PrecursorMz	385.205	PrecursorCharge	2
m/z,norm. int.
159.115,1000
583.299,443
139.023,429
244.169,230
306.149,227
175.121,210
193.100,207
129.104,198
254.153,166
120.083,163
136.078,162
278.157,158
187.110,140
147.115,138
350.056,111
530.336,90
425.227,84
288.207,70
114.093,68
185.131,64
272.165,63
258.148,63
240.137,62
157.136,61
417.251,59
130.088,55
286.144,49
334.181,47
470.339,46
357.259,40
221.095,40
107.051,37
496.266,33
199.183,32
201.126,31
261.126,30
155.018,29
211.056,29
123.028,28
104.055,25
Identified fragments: immonium M = 104.055, immonium F = 120.083, y1-H2O+ = 129.104, y1-NH3+ = 130.088, y1+ = 147.115, a2+ = 159.115, b2+ = 187.110, internal VSA-H2O = 240.137, internal VSA = 258.148, y2+ = 278.157, internal SAF = 306.149, y3+ = 425.227, y4+ = 496.266, y5+ = 583.299
Putative peptide: SVSAFMK - 0.99
Chemical formula: C34H56N8O10S
Source protein: Cation:proton antiporter (RAK27_03795, A0AAW9JQL1)
Neutral mass: 768.395 Da

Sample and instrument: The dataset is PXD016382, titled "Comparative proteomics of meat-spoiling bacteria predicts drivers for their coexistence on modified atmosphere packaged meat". Conditions of this sample: material: bacterial cells; medium: meat simulation medium; time: exponential growth phase. Digestion was done with trypsin. Acquired on Q Exactive HF-X with HCD.